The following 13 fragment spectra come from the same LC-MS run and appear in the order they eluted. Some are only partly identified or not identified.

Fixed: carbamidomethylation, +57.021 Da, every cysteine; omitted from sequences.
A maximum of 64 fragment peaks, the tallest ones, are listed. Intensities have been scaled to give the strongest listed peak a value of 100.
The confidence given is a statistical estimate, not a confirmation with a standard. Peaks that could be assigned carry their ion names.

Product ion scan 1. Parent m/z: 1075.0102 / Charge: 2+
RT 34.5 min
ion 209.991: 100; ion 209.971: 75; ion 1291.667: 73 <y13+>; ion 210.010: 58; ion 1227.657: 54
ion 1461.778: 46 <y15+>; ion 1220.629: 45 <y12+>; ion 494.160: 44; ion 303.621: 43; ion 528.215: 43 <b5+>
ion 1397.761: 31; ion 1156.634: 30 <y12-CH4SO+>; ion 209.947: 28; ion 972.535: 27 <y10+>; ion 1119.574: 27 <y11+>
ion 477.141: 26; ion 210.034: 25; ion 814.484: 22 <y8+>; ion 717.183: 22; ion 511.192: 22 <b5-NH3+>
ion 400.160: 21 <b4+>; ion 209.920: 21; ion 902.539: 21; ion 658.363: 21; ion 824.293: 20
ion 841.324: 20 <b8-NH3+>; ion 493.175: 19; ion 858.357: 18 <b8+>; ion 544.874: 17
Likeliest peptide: GNNNQCGIATM[Oxidation]ASRPTAVASL
Confidence in the match: 90%
Alternatives: -
Mass error: +0.3 ppm
Protein match: Cysteine proteinase 7 (cprG, Q94504)

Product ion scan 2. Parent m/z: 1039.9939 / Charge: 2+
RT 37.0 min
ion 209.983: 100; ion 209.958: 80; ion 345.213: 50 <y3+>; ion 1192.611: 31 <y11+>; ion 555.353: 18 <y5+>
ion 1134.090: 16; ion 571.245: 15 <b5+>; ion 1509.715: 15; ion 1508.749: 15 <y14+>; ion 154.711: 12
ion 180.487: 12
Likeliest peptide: NDNNLCGVSSQATYPIPTK
Confidence in the match: 60%
Alternatives: -

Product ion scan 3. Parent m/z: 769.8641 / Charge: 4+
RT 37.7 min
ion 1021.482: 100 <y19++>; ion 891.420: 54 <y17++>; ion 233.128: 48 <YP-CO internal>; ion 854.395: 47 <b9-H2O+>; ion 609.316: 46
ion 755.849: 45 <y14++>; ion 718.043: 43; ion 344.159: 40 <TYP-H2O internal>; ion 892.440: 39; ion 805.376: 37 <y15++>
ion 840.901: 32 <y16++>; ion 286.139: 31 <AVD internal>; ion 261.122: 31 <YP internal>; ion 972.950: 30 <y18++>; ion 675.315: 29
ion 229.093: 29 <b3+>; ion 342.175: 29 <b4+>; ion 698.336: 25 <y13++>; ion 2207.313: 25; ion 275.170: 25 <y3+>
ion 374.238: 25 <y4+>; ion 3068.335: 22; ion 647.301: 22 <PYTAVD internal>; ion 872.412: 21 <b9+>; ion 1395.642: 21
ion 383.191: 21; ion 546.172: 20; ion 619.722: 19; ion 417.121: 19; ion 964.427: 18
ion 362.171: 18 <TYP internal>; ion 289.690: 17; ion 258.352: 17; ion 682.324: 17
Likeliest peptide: NGGIQTEATYPYTAVDGECKFNSAQVGAK
Confidence in the match: 90%
Alternatives: -
Mass error: +0.9 ppm
Protein match: Cysteine protease (DDB_G0291191, Q54F16)

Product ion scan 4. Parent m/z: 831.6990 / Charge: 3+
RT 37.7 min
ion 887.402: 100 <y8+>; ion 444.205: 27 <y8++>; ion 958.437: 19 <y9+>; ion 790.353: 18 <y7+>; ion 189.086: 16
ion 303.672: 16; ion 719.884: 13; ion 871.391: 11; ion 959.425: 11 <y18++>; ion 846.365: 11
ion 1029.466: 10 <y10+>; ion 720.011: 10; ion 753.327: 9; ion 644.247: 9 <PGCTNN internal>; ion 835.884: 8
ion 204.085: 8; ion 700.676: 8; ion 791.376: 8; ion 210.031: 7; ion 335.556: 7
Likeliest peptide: VSCTQGGM[Oxidation]TIYSYAAPGCTNNPK
Confidence in the match: 60%
Alternatives: -

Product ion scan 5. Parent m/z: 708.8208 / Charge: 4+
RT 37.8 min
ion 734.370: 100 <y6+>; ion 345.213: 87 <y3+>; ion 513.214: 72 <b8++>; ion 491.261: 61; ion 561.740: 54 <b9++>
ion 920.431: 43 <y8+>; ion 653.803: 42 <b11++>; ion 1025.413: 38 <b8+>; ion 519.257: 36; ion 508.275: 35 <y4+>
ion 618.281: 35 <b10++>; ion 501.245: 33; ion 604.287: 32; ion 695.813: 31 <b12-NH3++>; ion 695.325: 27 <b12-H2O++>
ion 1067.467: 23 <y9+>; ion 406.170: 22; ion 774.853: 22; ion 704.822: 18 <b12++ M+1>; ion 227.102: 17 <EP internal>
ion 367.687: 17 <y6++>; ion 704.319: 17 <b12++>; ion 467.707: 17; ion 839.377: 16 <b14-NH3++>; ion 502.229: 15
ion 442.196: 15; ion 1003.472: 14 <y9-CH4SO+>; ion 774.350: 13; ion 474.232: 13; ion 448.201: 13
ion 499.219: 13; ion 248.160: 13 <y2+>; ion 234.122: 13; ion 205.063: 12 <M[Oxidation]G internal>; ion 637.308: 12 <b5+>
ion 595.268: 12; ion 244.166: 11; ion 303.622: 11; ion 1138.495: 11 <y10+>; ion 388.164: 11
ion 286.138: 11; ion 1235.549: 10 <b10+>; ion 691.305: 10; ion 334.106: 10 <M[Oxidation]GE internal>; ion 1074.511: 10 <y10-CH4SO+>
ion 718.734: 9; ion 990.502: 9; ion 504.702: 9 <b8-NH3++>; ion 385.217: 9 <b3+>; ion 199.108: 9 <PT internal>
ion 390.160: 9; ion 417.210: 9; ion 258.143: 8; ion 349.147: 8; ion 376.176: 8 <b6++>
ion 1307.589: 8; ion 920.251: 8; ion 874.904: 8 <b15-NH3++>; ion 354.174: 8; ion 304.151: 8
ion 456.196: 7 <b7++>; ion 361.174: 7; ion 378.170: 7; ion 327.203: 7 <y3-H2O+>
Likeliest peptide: RIDHDNCNPIATWTAM[Oxidation]GEPEYPTK
Confidence in the match: 99%
Alternatives: -
Mass error: -3.6 ppm
Protein match: Beta-xylosidase-like protein (DDB_G0288289, Q54J53)

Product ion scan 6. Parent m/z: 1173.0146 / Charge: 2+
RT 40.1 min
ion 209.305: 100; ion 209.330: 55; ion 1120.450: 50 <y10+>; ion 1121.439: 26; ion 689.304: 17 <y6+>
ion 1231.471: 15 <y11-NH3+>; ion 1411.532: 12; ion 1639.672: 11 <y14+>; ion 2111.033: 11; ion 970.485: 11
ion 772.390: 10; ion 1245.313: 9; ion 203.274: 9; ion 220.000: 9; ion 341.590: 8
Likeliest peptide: GTGEFLTVEYQPSCSPNCNGK
Confidence in the match: 60%
Alternatives: -

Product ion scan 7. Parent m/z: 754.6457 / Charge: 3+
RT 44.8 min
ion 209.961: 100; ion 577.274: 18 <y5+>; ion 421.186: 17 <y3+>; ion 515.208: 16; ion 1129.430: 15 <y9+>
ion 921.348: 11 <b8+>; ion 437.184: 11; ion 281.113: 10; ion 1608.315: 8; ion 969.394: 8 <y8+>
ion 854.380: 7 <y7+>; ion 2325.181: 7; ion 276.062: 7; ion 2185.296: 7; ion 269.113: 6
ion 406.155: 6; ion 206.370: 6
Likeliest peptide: MDCDLTQGLVCDYNGVCNK
Confidence in the match: 90%
Alternatives: -
Mass error: -3.0 ppm
Protein match: Uncharacterized protein (DDB_G0285923, Q54MI4)

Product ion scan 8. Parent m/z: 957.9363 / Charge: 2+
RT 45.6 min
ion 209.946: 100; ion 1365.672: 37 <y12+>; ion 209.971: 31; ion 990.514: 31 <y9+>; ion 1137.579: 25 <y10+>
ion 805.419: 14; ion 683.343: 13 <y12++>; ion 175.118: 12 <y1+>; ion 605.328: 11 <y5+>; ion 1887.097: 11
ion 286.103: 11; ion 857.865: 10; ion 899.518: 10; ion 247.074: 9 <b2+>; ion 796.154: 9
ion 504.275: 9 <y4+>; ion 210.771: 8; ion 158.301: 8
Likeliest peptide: MDSTDPMFGQTVTTLDR
Confidence in the match: 90%
Alternatives: -
Mass error: +4.2 ppm
Protein match: FZ domain-containing protein (DDB_G0286953, Q54L19)

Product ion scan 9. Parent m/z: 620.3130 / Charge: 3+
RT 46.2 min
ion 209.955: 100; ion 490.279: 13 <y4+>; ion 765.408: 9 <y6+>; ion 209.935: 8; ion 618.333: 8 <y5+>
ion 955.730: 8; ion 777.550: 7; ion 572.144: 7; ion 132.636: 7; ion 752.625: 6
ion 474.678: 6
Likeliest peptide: DANNIHSLTQFQAMLR
Confidence in the match: 60%
Alternatives: -

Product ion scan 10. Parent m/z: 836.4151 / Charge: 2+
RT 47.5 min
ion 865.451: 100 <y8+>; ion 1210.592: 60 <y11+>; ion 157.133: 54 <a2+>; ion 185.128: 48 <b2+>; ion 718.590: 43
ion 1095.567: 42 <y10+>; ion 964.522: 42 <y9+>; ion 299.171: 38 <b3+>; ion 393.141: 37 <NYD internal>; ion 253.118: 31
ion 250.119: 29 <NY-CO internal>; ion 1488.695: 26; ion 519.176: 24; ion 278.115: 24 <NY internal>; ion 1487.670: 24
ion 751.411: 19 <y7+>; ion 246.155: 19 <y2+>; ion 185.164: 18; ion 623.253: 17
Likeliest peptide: AINYDMVNSFTAVAR
Confidence in the match: 99%
Alternatives: -
Mass error: +4.2 ppm
Protein match: Phospholipase B-like protein E (plbE, Q54ZI6)

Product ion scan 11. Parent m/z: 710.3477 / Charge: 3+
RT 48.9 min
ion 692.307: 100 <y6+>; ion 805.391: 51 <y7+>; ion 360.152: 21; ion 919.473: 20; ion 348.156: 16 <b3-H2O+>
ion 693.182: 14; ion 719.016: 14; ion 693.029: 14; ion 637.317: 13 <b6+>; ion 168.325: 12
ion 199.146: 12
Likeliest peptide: TTYLGTPFDGSALIGTEEEK
Confidence in the match: 60%
Alternatives: -

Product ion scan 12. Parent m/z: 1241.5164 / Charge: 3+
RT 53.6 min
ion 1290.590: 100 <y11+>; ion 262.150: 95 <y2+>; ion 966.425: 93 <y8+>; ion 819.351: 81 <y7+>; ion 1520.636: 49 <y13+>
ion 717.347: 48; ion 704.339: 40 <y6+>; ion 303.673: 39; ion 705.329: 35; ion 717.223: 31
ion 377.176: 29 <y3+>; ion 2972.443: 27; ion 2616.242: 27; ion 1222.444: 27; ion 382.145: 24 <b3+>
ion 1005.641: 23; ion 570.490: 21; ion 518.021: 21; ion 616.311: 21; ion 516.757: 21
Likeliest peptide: AM[Oxidation]YCTPDGFNFEQGDDPIQDDPNLFDNNVDSR
Confidence in the match: 90%
Alternatives: -
Mass error: +1.7 ppm
Protein match: Lysosomal alpha-mannosidase (manA, P34098)

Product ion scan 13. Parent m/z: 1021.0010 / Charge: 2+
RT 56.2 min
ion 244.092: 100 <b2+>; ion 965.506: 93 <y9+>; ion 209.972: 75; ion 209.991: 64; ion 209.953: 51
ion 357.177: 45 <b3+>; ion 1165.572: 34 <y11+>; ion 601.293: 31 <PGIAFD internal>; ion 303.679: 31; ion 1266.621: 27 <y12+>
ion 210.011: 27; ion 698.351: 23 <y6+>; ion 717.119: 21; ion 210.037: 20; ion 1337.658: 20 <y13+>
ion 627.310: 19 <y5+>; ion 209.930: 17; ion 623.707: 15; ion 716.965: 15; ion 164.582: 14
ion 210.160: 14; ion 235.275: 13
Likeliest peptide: DQLFAEATAEPGIAFDFAK
Confidence in the match: 90%
Alternatives: -
Mass error: +1.7 ppm
Protein match: Cathepsin D (ctsD, O76856)

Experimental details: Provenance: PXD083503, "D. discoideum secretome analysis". Sample from Dictyostelium discoideum. The study asks which proteins starved Dictyostelium discoideum amoebae secrete, to list candidate bacteriolytic effectors acting against Pseudomonas aeruginosa. Secreted proteins from a cell-free supernatant of starved cells were identified by LC-MS/MS in a single run. Recorded for this sample: material: culture supernatant (secretome); treatment: starvation; time: 6 h; medium: phosphate buffer-sorbitol with 100 µM CaCl2. enzyme=trypsin. Which instrument? Q Exactive.